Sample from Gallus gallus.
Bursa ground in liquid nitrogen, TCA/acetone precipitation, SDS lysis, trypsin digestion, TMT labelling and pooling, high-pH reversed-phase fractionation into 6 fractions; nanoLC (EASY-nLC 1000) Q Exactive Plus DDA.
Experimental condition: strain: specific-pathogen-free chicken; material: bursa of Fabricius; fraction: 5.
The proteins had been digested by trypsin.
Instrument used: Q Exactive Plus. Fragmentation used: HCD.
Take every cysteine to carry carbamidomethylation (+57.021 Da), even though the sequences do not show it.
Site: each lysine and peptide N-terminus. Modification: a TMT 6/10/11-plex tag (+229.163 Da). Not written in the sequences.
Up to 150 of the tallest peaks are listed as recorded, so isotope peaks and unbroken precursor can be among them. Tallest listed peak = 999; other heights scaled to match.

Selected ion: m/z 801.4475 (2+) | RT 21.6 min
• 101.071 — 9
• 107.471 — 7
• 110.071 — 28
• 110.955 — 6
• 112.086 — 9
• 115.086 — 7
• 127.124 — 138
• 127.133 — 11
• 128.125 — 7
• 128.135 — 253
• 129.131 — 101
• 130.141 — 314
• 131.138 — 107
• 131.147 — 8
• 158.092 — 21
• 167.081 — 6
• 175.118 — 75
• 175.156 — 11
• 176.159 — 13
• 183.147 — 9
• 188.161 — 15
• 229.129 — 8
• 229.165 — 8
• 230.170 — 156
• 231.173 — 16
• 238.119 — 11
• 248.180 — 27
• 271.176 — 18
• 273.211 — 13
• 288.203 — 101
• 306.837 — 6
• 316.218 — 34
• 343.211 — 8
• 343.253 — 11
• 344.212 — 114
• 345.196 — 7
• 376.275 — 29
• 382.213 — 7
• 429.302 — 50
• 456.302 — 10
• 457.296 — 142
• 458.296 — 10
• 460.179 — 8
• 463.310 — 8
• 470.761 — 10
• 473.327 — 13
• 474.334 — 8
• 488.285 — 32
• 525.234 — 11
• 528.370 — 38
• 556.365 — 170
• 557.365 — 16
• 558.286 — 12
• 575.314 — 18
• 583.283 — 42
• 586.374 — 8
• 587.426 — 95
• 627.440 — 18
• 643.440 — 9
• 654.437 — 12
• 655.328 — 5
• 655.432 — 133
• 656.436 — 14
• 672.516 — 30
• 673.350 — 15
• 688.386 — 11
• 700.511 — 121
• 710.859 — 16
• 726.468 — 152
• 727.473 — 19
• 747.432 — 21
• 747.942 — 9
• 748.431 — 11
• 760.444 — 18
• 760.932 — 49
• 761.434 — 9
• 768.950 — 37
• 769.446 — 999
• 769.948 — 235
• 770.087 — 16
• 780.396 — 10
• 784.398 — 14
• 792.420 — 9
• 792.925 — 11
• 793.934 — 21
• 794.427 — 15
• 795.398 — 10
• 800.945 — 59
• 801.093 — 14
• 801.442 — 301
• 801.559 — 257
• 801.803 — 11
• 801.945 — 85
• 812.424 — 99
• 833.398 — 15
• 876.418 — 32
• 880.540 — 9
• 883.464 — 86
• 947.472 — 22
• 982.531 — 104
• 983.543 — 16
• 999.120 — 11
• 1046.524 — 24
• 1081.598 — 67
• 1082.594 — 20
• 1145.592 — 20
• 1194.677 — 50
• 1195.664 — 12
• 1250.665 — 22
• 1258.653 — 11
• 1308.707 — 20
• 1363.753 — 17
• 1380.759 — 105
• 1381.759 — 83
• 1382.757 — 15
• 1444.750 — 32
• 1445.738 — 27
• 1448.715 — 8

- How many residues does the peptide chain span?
  It contains 13 residues.

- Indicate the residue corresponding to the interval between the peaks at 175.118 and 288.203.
  Between the peaks lies a gap of 113.085, matching leucine or isoleucine (L/I), for which the residue mass is 113.084.

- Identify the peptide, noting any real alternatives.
  NLVVAPGM(ox)SAELR (99%)

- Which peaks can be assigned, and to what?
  [(769.446, "prec-CH4SO²⁺"), (130.141, "reporter ion"), (801.442, "prec²⁺"), (128.135, "reporter ion"), (769.948, "prec-CH4SO²⁺+i"), (556.365, "b(3)"), (230.170, "cleaved tag"), (726.468, "b(5)"), (457.296, "b(2)"), (127.124, "reporter ion"), (655.432, "b(4)"), (344.212, "b(1)"), (131.138, "reporter ion"), (982.531, "y(10)-CH4SO"), (129.131, "reporter ion"), (288.203, "y(2)"), (812.424, "y(8)-CH4SO"), (883.464, "y(9)-CH4SO"), (801.945, "prec²⁺+i"), (175.118, "y(1)"), (1081.598, "y(11)-CH4SO"), (429.302, "a(2)"), (1194.677, "y(12)-CH4SO"), (528.370, "a(3)"), (316.218, "a(1)"), (488.285, "y(4)"), (876.418, "y(8)"), (1046.524, "y(10)"), (158.092, "y(1)-NH3"), (1145.592, "y(11)"), (1082.594, "y(11)-CH4SO+i"), (727.473, "b(5)+i"), (271.176, "y(2)-NH3"), (575.314, "y(5)"), (627.440, "a(4)"), (983.543, "y(10)-CH4SO+i"), (557.365, "b(3)+i"), (231.173, "cleaved tag+i"), (656.436, "b(4)+i"), (558.286, "y(5)-NH3"), (127.133, "reporter ion"), (792.925, "prec-NH3²⁺"), (458.296, "b(2)+i"), (112.086, "immonium R-NH3"), (880.540, "b(7)"), (131.147, "reporter ion"), (128.125, "reporter ion")]